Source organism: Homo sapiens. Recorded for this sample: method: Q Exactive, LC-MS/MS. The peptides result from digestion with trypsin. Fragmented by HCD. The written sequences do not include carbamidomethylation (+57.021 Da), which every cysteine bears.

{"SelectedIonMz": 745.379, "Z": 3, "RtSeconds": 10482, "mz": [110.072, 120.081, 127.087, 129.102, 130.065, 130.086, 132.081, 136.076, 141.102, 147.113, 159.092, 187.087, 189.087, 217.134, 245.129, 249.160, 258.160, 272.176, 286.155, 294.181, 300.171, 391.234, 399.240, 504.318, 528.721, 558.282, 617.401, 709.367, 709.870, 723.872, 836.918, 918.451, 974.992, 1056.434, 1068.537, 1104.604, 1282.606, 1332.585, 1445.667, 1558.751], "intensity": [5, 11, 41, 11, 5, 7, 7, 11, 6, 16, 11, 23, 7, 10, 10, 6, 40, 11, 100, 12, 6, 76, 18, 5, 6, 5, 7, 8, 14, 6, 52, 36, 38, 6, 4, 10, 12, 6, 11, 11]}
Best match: VWIYPEGTRNDNGDLLPFK (prob. 99%)
Mods: none
Share of listed intensity explained: 73%
Cleavages seen: 9 of 18
From protein: 1-acyl-sn-glycerol-3-phosphate acyltransferase beta (AGPAT2, O15120)
Position in protein: 167-185
Taxon: Homo sapiens
Residues the ladder does not order: V1-W2, P5-E6, G7-D14
Peak annotations:
147.113 → y(1)
294.181 → y(2)
391.234 → y(3)
504.318 → y(4)
617.401 → y(5)
723.872 → y(13)(2+)
836.918 → y(15)(2+)
918.451 → y(16)(2+)
974.992 → y(17)(2+)
286.155 → b(2)
399.240 → b(3)
129.102 → y(1)-H2O
130.086 → y(1)-NH3
1558.751 → y(14)-NH3
258.160 → a(2)
217.134 → internal-PF-CO
245.129 → internal-PF
272.176 → internal-WI-CO
300.171 → internal-WI
120.081 → Imm-F
136.076 → Imm-Y
159.092 → Imm-W